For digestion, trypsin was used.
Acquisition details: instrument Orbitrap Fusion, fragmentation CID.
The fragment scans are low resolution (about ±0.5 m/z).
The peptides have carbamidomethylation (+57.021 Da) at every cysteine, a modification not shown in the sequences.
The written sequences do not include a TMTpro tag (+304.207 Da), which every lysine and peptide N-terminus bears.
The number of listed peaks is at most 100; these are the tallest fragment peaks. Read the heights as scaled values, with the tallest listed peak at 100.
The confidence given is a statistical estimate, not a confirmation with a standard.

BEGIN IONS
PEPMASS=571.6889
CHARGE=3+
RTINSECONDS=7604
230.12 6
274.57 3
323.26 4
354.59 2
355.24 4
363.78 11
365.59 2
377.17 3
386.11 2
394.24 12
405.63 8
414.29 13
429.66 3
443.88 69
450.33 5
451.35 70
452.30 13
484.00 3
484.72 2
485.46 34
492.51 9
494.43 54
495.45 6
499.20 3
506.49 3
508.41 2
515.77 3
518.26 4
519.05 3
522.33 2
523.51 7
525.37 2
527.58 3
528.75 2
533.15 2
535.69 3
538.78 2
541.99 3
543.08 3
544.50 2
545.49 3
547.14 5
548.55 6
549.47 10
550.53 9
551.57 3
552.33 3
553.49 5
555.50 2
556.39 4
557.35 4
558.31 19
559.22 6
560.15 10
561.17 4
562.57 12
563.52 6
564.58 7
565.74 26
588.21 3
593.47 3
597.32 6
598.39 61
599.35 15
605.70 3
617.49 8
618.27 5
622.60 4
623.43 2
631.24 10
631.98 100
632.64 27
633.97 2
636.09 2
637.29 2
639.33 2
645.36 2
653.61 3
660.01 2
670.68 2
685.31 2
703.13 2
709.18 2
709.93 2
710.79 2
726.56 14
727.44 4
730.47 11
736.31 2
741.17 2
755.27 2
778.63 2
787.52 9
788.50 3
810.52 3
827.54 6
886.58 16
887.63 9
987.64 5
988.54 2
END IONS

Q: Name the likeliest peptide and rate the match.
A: NVVLGVTQFK
Confidence: confident, 99%

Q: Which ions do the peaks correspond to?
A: b9++ = 631.98, y1 = 451.35, b6++ = 443.88, y2 = 598.39, b7++ = 494.43, b7-H2O++ = 485.46, prec-H2O+++ = 565.74, b8++ = 558.31, b6 = 886.58, y3 = 726.56, y4++ = 414.29, y1 isotope = 452.30, b5++ = 394.24, b4 = 730.47, y3++ = 363.78, b6 isotope = 887.63, b5 = 787.52, y6++ = 492.51, b3 = 617.49, y4 = 827.54, b7 = 987.64, y3 isotope = 727.44, b2 = 518.26, b5 isotope = 788.50, y4-NH3 = 810.52, b7 isotope = 988.54

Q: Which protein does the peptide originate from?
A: C-myc promoter-binding protein (DENND4A, Q7Z401), residues 876 to 885.

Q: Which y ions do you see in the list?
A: y1, y2, y3, y4 and y6.

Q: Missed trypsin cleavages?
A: None.

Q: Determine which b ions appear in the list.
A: b2, b3, b4, b5, b6, b7, b8 and b9.